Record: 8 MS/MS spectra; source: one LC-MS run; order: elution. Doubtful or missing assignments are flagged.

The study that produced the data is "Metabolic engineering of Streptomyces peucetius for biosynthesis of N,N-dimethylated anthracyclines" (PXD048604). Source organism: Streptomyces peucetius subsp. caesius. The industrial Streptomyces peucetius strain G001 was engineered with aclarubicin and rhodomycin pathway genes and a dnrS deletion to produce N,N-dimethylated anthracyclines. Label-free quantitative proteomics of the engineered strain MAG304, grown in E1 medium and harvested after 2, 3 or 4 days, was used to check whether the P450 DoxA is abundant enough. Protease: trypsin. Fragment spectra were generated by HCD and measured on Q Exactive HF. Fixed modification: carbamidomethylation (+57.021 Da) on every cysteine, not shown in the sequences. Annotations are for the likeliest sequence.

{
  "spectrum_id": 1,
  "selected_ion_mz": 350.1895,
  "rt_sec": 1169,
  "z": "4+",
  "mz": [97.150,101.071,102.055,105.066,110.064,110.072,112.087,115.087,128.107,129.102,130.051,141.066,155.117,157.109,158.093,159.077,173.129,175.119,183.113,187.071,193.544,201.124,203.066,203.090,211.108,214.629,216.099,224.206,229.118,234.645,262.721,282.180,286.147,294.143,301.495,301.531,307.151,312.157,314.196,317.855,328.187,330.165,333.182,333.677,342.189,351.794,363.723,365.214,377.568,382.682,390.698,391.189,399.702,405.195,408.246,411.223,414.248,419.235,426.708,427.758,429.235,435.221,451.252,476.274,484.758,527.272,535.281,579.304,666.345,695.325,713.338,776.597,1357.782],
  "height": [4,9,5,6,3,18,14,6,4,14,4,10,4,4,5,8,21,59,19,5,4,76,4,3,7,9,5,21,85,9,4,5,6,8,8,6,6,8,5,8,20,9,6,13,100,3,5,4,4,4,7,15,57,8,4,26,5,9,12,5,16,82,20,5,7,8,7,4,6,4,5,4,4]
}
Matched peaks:
ion	m/z
y1	175.119
y3(2+)	234.645
y5(2+)	342.189
y6(2+)	399.702
y7(2+)	435.221
y8(2+)	484.758
y9(2+)	535.281
b2	229.118
b3	328.187
b4	429.235
y1-18	157.109
y1-17	158.093
y2-17	314.196
y3-17	451.252
y5-17	666.345
y5-18(2+)	333.182
y5-17(2+)	333.677
y6-18(2+)	390.698
y6-17(2+)	391.189
y7-17(2+)	426.708
b2-18	211.108
b4-18	411.223
a2	201.124
AD-28 internal	159.077
AD internal	187.071
DS internal	203.066
SQ internal	216.099
EVT-18 internal	312.157
EVT internal	330.165
Imm-Q	101.071
Imm-E	102.055
Imm-H	110.072
Imm-R-17	112.087
Ranked matches:
- VEVTVADSQHRR selected as M+1: very strong, 99%
Modified residues: none
Molecular formula: C57H97N21O20
Intensity explained: 73%
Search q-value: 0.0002
Measured neutral mass: 1396.729 Da (M+1 peak)
Residues whose order the peaks leave open: V1-E2, S8-Q9, H10-R11

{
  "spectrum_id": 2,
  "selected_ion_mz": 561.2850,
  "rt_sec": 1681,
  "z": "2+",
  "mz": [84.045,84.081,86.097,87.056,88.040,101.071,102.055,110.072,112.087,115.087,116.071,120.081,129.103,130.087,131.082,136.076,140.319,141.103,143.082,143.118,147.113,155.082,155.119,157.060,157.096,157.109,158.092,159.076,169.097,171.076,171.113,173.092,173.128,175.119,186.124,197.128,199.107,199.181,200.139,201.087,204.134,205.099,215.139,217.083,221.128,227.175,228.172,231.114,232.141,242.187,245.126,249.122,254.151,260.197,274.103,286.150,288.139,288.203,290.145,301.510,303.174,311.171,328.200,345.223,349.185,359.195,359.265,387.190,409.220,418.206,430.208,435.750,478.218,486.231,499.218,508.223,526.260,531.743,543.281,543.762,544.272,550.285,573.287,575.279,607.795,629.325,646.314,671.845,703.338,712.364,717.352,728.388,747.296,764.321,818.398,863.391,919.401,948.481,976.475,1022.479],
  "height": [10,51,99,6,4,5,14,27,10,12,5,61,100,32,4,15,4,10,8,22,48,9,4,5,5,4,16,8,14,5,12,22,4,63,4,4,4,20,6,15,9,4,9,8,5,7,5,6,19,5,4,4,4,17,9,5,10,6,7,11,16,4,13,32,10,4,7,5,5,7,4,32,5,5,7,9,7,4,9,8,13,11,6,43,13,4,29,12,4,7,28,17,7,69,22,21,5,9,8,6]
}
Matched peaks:
ion	m/z
y1	175.119
y3	349.185
y4	478.218
y5	575.279
y5(2+)	288.139
y6	646.314
y7	717.352
y8	818.398
y10	1022.479
b2	157.096
y1-18	157.109
y1-17	158.092
y2-17	245.126
b3-18	286.150
a2	129.103
Imm-E-18	84.045
Imm-E	102.055
Imm-R-17	112.087
Imm-F	120.081
Ranked matches:
- VGFTAAPESSR: very strong, 99%
Modified residues: none
Molecular formula: C48H76N14O17
Intensity explained: 31%
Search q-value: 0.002
Measured neutral mass: 1120.555 Da
Cleavage: one end was not made by the enzyme
Residues whose order the peaks leave open: none

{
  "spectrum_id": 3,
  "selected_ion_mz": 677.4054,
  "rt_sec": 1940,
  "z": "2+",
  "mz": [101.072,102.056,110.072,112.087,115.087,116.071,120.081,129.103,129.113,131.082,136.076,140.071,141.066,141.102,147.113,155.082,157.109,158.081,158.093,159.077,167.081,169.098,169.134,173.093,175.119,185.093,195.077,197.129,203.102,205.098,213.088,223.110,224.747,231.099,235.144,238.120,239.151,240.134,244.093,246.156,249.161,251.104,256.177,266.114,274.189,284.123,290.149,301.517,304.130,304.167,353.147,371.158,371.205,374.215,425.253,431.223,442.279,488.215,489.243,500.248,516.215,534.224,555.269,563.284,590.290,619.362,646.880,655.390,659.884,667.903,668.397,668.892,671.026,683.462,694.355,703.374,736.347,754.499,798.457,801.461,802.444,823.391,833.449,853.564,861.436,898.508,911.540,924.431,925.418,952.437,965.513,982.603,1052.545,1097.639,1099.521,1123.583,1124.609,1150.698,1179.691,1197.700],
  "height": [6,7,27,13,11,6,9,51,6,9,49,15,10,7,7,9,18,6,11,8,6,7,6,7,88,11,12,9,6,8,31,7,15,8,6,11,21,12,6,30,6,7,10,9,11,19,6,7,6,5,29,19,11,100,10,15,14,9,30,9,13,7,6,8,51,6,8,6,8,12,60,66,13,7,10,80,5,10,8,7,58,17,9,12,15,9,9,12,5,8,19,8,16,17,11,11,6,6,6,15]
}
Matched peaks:
ion	m/z
y1	175.119
y4	442.279
y6	683.462
y7	754.499
y8	853.564
y9	982.603
y10	1097.639
b2	256.177
b3	371.205
b4	500.248
b7	798.457
b8	911.540
y1-18	157.109
y1-17	158.093
y4-17	425.253
b2-17	239.151
parent-18(2+)	667.903
parent-17(2+)	668.397
Imm-E	102.056
Imm-R-17	112.087
Imm-R	129.113
parent-17(2+) M+1	668.892
Ranked matches:
- VRDEVAKLPGLR selected as M+1: very strong, 99%
Modified residues: none
Molecular formula: C59H105N19O17
Intensity explained: 27%
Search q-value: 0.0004
Measured neutral mass: 1352.796 Da (M+1 peak)
Residues whose order the peaks leave open: V1-R2, P9-L11

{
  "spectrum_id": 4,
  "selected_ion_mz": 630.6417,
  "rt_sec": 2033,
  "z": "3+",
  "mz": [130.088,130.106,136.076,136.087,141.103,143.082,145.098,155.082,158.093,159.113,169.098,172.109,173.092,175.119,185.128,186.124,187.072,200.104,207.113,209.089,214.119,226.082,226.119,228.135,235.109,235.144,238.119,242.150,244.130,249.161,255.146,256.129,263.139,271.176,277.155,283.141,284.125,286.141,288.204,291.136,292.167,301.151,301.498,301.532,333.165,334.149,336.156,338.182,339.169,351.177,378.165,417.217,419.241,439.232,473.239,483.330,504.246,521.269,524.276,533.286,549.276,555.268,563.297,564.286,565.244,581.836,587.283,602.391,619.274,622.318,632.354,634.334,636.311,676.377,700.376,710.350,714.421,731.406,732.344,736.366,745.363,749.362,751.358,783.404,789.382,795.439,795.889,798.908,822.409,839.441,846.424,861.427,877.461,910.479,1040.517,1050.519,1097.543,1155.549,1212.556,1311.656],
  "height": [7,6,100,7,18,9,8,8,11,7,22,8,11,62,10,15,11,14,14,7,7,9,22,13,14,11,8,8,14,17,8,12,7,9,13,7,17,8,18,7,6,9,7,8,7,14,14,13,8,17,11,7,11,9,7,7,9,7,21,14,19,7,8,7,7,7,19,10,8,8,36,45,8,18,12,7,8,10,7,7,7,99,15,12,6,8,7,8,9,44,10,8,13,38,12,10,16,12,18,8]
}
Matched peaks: none
Ranked matches: not identified
Measured neutral mass: 1888.903 Da

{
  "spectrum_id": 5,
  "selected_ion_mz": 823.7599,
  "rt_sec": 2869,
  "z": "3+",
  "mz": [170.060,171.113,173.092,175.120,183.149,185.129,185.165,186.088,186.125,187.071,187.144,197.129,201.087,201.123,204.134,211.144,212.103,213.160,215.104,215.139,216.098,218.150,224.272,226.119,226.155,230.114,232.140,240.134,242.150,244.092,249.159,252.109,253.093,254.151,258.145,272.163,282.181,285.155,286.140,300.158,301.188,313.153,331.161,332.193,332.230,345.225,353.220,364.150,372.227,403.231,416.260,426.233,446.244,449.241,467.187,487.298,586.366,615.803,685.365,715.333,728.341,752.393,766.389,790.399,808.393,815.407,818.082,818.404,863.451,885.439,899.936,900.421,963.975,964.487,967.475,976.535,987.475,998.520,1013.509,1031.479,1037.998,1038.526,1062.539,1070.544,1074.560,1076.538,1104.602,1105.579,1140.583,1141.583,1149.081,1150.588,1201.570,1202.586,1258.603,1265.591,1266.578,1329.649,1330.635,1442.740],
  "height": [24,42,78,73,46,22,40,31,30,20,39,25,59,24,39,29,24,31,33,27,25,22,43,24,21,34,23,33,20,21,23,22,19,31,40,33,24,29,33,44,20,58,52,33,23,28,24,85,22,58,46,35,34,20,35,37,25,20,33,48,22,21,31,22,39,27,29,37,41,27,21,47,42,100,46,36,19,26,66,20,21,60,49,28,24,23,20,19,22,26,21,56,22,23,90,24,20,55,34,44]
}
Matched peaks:
ion	m/z
y3	332.193
y4	403.231
y8	863.451
y9	976.535
y10	1104.602
y17(2+)	899.936
y18(2+)	963.975
y19(2+)	1013.509
y22(2+)	1149.081
b2	173.092
b3	230.114
b4	331.161
y2-17	258.145
y22-17(2+)	1140.583
b3-18	212.103
b4-18	313.153
b5-18	426.233
b9-18(2+)	449.241
parent-17(3+)	818.082
LAG internal	242.150
Ranked matches:
- TAGTIVKDEGEGGKQLAEFLAGQK + a sodium ion in place of a proton (+21.982 Da) (site open): weak, 40%
- other: weak, 60%
Measured neutral mass: 2468.258 Da

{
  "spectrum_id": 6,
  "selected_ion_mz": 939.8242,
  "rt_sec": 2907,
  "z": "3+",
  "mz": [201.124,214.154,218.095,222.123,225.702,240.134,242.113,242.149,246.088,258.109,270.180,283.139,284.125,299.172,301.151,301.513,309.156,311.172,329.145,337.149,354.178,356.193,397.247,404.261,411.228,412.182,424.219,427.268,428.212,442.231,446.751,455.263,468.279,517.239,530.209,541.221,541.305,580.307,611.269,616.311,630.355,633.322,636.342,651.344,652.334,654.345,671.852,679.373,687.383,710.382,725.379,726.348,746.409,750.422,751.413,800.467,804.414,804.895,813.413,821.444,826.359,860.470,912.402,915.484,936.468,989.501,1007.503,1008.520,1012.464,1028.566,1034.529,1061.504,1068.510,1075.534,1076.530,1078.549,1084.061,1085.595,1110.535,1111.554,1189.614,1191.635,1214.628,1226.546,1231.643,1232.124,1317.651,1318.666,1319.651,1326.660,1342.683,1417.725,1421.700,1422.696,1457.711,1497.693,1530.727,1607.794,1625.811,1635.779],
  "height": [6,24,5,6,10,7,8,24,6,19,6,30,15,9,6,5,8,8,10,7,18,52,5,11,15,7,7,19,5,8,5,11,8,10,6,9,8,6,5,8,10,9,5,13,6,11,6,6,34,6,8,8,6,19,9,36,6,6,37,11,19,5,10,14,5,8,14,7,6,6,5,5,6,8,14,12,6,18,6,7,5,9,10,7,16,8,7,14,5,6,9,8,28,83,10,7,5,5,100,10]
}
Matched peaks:
ion	m/z
y3	404.261
y5	630.355
y6	687.383
y7	800.467
y8	915.484
y9	1028.566
y10	1085.595
y11	1214.628
y12	1342.683
y12(2+)	671.852
y13	1457.711
y15	1625.811
y15(2+)	813.413
y24(2+)	1232.124
b3	240.134
b4	354.178
b7	651.344
b8	750.422
b9	821.444
b11	1007.503
b12	1078.549
b13	1191.635
y15-18	1607.794
y15-17(2+)	804.895
b3-18	222.123
b4-17	337.149
b9-17	804.414
b11-18	989.501
b27-18(2+)	1326.660
VAA internal	242.149
AAD internal	258.109
VVA internal	270.180
PAN internal	283.139
PAD internal	284.125
AADA internal	329.145
PTVV internal	397.247
PADQ internal	412.182
QEGL internal	428.212
PTVVA internal	468.279
PADQE internal	541.221
PANPTV internal	580.307
Ranked matches:
- APANPTVVAADAIPADQEGLDIGPETRK selected as M+1: very strong, 99%
Modified residues: none
Molecular formula: C121H198N34O43
Intensity explained: 49%
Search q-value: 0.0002
Measured neutral mass: 2816.451 Da (M+1 peak)
Residues whose order the peaks leave open: A1-A3, P5-V7, A10-D11, P14-A15, P24-E25, T26-K28

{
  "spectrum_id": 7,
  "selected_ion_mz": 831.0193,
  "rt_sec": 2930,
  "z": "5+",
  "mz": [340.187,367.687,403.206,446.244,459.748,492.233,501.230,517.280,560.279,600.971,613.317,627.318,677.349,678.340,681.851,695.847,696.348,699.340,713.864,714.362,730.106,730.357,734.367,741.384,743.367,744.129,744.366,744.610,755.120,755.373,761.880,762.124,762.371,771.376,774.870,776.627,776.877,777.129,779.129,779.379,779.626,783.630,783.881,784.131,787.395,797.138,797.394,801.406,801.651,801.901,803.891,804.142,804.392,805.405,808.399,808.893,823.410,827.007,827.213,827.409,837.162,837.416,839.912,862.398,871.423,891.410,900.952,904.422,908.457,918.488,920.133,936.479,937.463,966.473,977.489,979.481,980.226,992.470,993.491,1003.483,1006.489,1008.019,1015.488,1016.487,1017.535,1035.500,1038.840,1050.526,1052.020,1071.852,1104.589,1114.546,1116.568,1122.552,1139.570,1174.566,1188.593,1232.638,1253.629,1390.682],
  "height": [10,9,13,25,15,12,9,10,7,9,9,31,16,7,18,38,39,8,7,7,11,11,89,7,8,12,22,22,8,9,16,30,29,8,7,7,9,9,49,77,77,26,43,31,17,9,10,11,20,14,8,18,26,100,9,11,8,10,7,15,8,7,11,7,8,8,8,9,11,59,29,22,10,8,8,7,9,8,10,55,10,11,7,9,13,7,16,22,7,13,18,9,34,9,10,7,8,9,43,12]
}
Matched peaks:
ion	m/z
y4	492.233
y6	677.349
y7	734.367
y7(2+)	367.687
y8	805.405
y8(2+)	403.206
y9	918.488
y9(2+)	459.748
y11	1104.589
y13	1232.638
y15(2+)	713.864
y16(2+)	771.376
y17(2+)	839.912
y17(3+)	560.279
y18(2+)	904.422
y23(2+)	1174.566
y27(3+)	920.133
b7	741.384
b9	1003.483
b10	1116.568
b11	1253.629
b11(2+)	627.318
b12	1390.682
b12(2+)	695.847
b13(2+)	744.366
b14(2+)	808.893
b16(2+)	900.952
b16(3+)	600.971
b17(2+)	936.479
b19(2+)	1050.526
b20(2+)	1114.546
b20(3+)	743.367
b28(3+)	1015.488
y8-18	787.395
y16-18(2+)	762.371
y20-17(2+)	1016.487
b8-17	871.423
parent-17(5+)	827.007
PEI internal	340.187
b12(2+) M+1	696.348
y15(2+) M+1	714.362
parent-17(5+) M+1	827.213
parent-17(5+) M+2	827.409
Ranked matches:
- IRSESPAFDLHHPEIAALDQLEHDGHGASVLAGGKEESK selected as M+3: strong, 90%
Modified residues: none
Molecular formula: C179H279N53O61
Intensity explained: 51%
Measured neutral mass: 4150.060 Da (M+3 peak)
Residues whose order the peaks leave open: I1-A7, F8-D9, I15-A16, L18-D19, G25-H26, G27-A28, S29-V30, G34-K35, E36-K39

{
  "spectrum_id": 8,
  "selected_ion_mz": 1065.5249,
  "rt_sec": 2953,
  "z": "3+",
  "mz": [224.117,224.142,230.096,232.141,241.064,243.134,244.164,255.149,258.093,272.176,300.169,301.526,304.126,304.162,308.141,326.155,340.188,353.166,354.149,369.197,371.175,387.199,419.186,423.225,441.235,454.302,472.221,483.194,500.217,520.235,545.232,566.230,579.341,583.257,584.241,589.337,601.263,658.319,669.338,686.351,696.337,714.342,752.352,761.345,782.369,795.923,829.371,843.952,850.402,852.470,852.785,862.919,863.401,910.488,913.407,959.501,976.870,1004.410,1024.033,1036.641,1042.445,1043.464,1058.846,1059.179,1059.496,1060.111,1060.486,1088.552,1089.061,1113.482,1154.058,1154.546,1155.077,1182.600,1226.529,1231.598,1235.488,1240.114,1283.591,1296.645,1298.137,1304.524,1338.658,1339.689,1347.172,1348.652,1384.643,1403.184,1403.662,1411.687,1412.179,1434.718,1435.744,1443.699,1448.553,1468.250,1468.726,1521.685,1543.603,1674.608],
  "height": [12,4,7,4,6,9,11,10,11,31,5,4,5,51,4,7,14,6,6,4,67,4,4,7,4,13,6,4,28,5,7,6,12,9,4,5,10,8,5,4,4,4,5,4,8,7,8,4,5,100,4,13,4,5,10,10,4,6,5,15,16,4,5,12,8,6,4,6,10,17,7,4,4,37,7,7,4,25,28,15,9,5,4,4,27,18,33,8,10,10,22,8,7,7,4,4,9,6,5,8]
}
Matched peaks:
ion	m/z
y2	232.141
y3	369.197
y5	579.341
y13(2+)	669.338
y14	1434.718
y15(2+)	795.923
y16(2+)	852.470
y18(2+)	959.501
y19(2+)	1024.033
y20(2+)	1088.552
y21(2+)	1154.058
y22(2+)	1182.600
y23(2+)	1240.114
y24(2+)	1296.645
y25(2+)	1347.172
y26(2+)	1411.687
y27(2+)	1468.250
b2	258.093
b3	371.175
b4	500.217
b5	601.263
b6	714.342
b7	829.371
y16-17(2+)	843.952
y23-17(2+)	1231.598
y25-17(2+)	1338.658
y26-17(2+)	1403.184
b3-18	353.166
b5-18	583.257
b6-18	696.337
b26-18(2+)	1403.662
a2	230.096
a4	472.221
a6	686.351
parent-18(3+)	1058.846
parent-17(3+)	1059.179
LE internal	243.134
PLE internal	340.188
PLET internal	441.235
y20(2+) M+1	1089.061
y26(2+) M+1	1412.179
Ranked matches:
- CPLETLDGMEEVDIRPGTQSGQSIPLHGR selected as M+2: very strong, 99%
Modified residues: only the fixed ones
Molecular formula: C133H218N40O47S2
Intensity explained: 52%
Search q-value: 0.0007
Measured neutral mass: 3193.553 Da (M+2 peak)
Residues whose order the peaks leave open: C1-P2, V12-D13, G17-I24, P25-L26, G28-R29